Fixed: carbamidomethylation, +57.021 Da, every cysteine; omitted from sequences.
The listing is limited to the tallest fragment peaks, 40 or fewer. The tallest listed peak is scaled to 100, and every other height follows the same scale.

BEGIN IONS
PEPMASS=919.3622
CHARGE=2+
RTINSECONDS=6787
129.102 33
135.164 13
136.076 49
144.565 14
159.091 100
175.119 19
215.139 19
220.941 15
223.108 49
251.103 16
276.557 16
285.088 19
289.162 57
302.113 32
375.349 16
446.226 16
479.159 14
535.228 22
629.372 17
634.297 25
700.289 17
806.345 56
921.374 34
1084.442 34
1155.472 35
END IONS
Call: SYWDMAYDGDVMDNR
Certainty: very high, 99%
Molecular formula: C78H108N20O28S2; Calculated mass: 1836.7083 Da; Explained intensity: 72%; Bonds covered: 9 of 14; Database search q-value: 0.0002; Source protein: Sorting nexin-17 (snx17, A0A8C4EUJ5); Species: Dicentrarchus labrax
Fragment annotation: 175.119 y1 | 289.162 y2 | 535.228 y4 | 634.297 y5 | 806.345 y7 | 921.374 y8 | 1084.442 y9 | 1155.472 y10 | 251.103 b2 | 223.108 a2 | 302.113 int. WD | 136.076 immonium Y | 159.091 immonium W

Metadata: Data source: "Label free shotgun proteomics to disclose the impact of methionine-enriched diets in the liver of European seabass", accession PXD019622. Organism of origin: Dicentrarchus labrax. Experimental condition: material: liver; time: 85 days of feeding. Proteins were proteolysed with trypsin. Measurements were performed with Q Exactive as the instrument.